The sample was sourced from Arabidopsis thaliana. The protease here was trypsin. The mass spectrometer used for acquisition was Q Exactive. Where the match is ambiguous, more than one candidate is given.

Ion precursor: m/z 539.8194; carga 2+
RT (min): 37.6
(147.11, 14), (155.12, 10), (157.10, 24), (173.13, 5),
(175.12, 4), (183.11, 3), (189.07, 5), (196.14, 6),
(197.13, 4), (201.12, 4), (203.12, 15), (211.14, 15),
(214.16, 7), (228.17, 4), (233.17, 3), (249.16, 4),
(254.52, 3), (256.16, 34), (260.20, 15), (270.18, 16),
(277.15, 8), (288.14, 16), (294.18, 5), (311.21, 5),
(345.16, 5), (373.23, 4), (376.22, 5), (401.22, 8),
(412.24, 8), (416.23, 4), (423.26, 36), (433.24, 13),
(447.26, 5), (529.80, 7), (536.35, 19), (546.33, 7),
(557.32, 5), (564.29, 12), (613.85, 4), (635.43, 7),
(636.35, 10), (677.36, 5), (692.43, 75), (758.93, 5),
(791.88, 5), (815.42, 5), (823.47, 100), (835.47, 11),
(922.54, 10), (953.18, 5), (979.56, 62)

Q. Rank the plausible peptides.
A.
1) VGVMGVIYLK 0.99

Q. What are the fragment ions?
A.
* 147.11 = y1
* 157.10 = b2
* 189.07 = internal-MG
* 228.17 = a3
* 249.16 = internal-IY-CO
* 256.16 = b3
* 260.20 = y2
* 270.18 = internal-GVI
* 277.15 = internal-IY
* 288.14 = internal-GVM
* 345.16 = internal-GVMG
* 376.22 = internal-VIY
* 401.22 = internal-MGVI
* 412.24 = y7²⁺
* 423.26 = y3
* 433.24 = internal-GVIY
* 536.35 = y4
* 692.43 = y6
* 823.47 = y7
* 922.54 = y8
* 979.56 = y9